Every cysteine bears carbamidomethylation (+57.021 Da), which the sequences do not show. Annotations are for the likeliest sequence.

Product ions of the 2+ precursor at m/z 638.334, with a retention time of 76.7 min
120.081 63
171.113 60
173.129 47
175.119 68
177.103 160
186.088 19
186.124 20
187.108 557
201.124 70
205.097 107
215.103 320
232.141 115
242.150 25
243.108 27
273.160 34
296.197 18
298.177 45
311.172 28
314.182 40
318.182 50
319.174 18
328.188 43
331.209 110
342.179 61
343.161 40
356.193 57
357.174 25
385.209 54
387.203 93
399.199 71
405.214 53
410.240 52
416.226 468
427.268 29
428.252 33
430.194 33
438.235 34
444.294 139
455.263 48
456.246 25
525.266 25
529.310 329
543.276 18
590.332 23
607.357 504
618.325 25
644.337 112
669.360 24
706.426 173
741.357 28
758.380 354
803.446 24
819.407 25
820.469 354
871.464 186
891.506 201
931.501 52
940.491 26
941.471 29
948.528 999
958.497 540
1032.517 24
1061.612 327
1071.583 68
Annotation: y1 = 175.119; y2 = 232.141; y3 = 319.174; y4 = 416.226; y5 = 529.310; y6 = 644.337; y7 = 758.380; y8 = 871.464; y9 = 958.497; y10 = 1071.583; b2 = 205.097; b3 = 318.182; b4 = 405.214; y4-NH3 = 399.199; y7-NH3 = 741.357; y9-NH3 = 941.471; b4-H2O = 387.203; a2 = 177.103; IPS internal = 298.177; LND internal = 343.161; ISLN internal = 428.252; SLND internal = 430.194; Imm-F = 120.081
Leading candidate: GFISLNDIPSGR
Confidence in the match: fairly high
Other contenders: none close
Elemental formula: C56H90N16O18 | Bonds covered: 10 of 11 | Precursor neutral mass: 1274.653 Da | Order taken from the database: G1-F2
Likely co-fragmented peptide: DVLGANVYIVGR (2+), giving b2 = 215.103; b3 = 328.188; y3 = 331.209; b4 = 385.209; y4 = 444.294; b5 = 456.246; y5 = 607.357; b7 = 669.360; y6 = 706.426; y7 = 820.469; y8 = 891.506; y9 = 948.528; y10 = 1061.612

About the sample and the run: The sample is from Moorella thermoacetica ATCC 39073. Digest: trypsin. Spectra from Orbitrap Fusion Lumos, fragmentation method HCD.